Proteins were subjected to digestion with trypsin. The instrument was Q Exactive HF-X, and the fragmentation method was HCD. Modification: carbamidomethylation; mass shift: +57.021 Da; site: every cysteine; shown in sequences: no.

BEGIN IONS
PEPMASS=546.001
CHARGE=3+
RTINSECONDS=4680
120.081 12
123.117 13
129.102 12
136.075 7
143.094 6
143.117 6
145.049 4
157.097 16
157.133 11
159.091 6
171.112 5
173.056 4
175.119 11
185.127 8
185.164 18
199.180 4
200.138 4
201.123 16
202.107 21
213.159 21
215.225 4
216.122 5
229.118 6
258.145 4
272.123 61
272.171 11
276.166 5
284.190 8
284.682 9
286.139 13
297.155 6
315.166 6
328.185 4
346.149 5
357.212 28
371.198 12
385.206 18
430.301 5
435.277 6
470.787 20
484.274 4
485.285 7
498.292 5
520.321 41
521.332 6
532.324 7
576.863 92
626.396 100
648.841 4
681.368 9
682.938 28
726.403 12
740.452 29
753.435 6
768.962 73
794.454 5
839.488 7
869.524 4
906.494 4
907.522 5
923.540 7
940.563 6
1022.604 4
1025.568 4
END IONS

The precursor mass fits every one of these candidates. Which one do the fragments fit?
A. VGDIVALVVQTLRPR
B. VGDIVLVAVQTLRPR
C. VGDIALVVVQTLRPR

B. Matches among the b and y ions: 13 for A, 15 for B and 11 for C.

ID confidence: 0.99
Annotation: 175.119 y1, 272.171 y2, 869.524 y7, 940.563 y8, 470.787 y8(2+), 520.321 y9(2+), 576.863 y10(2+), 626.396 y11(2+), 682.938 y12(2+), 740.452 y13(2+), 768.962 y14(2+), 157.097 b2, 272.123 b3, 385.206 b4, 484.274 b5, 753.435 y6-NH3, 923.540 y8-NH3, 1022.604 y9-NH3, 129.102 a2, 357.212 a4, 143.117 VA-CO internal, 171.112 VA internal, 185.164 IV-CO internal, 201.123 DI-CO internal, 213.159 IV internal, 229.118 DI internal, 286.139 GDI internal, 328.185 DIV internal
Further peaks fit a co-eluting peptide: GDGIAEAWLGHPIFR, 3+, precursor 546.95. Ions: 173.056 b2, 532.324 y4, 726.403 y6, 839.488 y7, 1025.568 y8